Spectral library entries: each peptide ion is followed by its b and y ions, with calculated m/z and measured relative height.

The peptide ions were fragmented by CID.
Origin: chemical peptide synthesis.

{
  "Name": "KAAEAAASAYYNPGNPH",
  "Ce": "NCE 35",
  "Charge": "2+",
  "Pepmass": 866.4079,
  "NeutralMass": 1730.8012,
  "mz_array": [253.130, 271.176, 367.172, 386.203, 400.219, 424.194, 471.256, 481.212, 521.247, 542.293, 549.267, 560.246, 606.288, 613.330, 631.283, 635.290, 683.325, 700.362, 731.323, 740.347, 766.842, 771.400, 788.873, 798.353, 802.360, 934.463, 961.416, 1032.453, 1097.526, 1119.485, 1190.522, 1211.569, 1261.560, 1308.622, 1332.597, 1365.643, 1461.639, 1479.686, 1532.676, 1576.739, 1603.714],
  "intensity_array": [10, 2, 4, 1, 4, 6, 8, 3, 100, 17, 1, 1, 1, 31, 1, 42, 4, 24, 1, 4, 2, 45, 8, 42, 11, 40, 65, 47, 49, 78, 52, 88, 31, 4, 19, 8, 12, 76, 11, 2, 1],
  "annotation": ["y2", "b3", "y3", "b9++", "b4", "y4", "b5", "y8++", "y5", "b6", "b11++", "y10++", "b12++", "b7", "y12++", "y6", "b14++", "b8", "y14++", "b15++", "y15++", "b9", "b16++", "y7", "y16++", "b10", "y8", "y9", "b11", "y10", "y11", "b12", "y12", "b13", "y13", "b14", "y14", "b15", "y15", "b16", "y16"]
}

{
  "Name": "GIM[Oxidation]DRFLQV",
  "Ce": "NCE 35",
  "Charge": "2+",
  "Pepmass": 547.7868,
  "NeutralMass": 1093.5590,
  "mz_array": [171.113, 246.145, 318.148, 359.229, 368.676, 389.216, 425.218, 462.734, 489.247, 506.297, 519.276, 589.276, 662.398, 736.345, 777.425, 849.429, 924.461, 977.487],
  "intensity_array": [1, 9, 2, 2, 1, 1, 4, 7, 100, 2, 1, 4, 1, 4, 3, 27, 3, 4],
  "annotation": ["b2", "y2", "b3", "y3", "b6++", "y6++", "b7++", "y7++", "b8++", "y4", "y8++", "b5", "y5", "b6", "y6", "b7", "y7", "b8"]
}

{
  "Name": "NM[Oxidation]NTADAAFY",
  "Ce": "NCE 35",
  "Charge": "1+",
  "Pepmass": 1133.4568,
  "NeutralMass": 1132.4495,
  "mz_array": [329.150, 376.129, 477.176, 548.213, 586.251, 657.288, 663.240, 734.277, 758.336, 805.315, 872.378, 952.383, 1019.414],
  "intensity_array": [1, 3, 8, 7, 1, 1, 19, 16, 4, 61, 4, 100, 1],
  "annotation": ["y2", "b3", "b4", "b5", "y5", "y6", "b6", "b7", "y7", "b8", "y8", "b9", "y9"]
}

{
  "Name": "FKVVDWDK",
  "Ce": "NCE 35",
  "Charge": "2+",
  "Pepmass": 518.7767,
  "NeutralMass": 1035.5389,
  "mz_array": [147.113, 262.140, 276.171, 282.127, 295.171, 375.239, 381.195, 388.211, 445.243, 445.724, 448.219, 474.307, 563.246, 589.334, 662.314, 761.383, 775.414, 889.478, 890.441],
  "intensity_array": [1, 5, 36, 1, 1, 19, 1, 1, 12, 12, 31, 16, 30, 22, 36, 100, 10, 4, 11],
  "annotation": ["y1", "y2", "b2", "y4++", "b5++", "b3", "y6++", "b6++", "y7++", "b7++", "y3", "b4", "y4", "b5", "y5", "y6", "b6", "y7", "b7"]
}